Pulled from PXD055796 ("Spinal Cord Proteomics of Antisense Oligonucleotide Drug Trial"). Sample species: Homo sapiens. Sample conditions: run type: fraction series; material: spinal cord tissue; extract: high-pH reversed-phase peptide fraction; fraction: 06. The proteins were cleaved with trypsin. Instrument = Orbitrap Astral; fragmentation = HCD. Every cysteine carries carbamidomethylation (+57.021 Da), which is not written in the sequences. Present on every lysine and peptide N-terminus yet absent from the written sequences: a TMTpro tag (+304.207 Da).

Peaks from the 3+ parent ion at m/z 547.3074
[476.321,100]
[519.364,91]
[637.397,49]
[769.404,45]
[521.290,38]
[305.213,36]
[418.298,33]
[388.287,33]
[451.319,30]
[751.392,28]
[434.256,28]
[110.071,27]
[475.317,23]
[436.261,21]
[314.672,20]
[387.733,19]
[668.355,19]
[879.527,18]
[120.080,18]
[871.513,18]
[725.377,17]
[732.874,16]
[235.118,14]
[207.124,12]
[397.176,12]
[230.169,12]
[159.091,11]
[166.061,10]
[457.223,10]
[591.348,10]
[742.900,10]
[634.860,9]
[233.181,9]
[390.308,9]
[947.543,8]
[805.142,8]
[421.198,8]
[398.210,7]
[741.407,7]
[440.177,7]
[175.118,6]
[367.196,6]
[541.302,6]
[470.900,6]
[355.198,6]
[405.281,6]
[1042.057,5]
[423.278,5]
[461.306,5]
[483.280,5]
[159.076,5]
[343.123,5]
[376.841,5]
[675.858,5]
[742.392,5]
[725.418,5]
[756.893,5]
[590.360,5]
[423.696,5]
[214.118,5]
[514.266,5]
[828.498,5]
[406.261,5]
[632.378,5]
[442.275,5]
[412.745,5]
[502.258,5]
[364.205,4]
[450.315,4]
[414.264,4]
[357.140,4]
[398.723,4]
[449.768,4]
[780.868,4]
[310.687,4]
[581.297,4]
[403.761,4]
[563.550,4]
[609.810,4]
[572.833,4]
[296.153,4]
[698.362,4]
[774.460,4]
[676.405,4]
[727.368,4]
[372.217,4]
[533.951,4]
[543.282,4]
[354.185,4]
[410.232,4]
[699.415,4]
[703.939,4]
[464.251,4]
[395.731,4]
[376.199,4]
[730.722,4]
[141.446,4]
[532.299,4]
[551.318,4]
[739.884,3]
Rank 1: TDFTPHWK
Chance of being right: 0.99
Precursor mass error: -0.7 ppm
Bonds covered: 7 of 7
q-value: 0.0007
Source protein: Transcriptional repressor p66-beta (GATAD2B, Q8WXI9)
Observed mass: 1638.900 Da
Assigned peaks: 451.319 (y1), 637.397 (y2), 774.460 (y3), 387.733 (y3^2), 871.513 (y4), 436.261 (y4^2), 406.261 (b1), 521.290 (b2), 668.355 (b3), 769.404 (b4), 502.258 (b6^2), 310.687 (y2-17^2), 551.318 (y6-18^2), 751.392 (b4-18), 741.407 (a4), 541.302 (parent-18^3), 421.198 (int. PHW), 110.071 (imm(H)), 120.080 (imm(F)), 159.091 (imm(W)), 305.213 (whole tag)